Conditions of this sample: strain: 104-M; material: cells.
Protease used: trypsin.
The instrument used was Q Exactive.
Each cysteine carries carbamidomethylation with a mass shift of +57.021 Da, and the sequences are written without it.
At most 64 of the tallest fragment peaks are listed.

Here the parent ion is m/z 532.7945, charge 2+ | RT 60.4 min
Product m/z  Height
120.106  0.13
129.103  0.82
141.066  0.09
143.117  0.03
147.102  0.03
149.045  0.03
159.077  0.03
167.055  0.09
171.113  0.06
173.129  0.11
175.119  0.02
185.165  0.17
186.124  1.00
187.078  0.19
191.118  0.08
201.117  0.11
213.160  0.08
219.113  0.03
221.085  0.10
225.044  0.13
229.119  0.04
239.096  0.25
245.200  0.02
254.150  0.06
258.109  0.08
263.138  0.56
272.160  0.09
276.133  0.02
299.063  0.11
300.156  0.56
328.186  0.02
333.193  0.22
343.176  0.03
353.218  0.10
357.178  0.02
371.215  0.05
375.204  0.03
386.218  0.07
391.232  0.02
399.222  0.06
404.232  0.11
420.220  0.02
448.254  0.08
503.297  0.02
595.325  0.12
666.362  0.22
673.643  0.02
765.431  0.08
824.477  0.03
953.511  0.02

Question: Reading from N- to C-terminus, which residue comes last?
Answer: Phenylalanine, F.

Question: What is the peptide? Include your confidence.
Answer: ADLVAFGKPF (prob. 99%)

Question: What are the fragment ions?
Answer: 263.138 y2 | 391.232 y3 | 448.254 y4 | 595.325 y5 | 666.362 y6 | 765.431 y7 | 300.156 b3 | 399.222 b4 | 159.077 a2 | 272.160 a3 | 276.133 internal AFG | 328.186 internal DLV | 333.193 internal FGK | 375.204 internal VAFG | 404.232 internal AFGK

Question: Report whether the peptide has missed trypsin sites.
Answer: No missed sites.

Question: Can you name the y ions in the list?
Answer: y2, y3, y4, y5, y6 and y7.

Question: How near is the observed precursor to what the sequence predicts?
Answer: The calculated value is m/z 532.7924, and the resulting error is +4.0 ppm.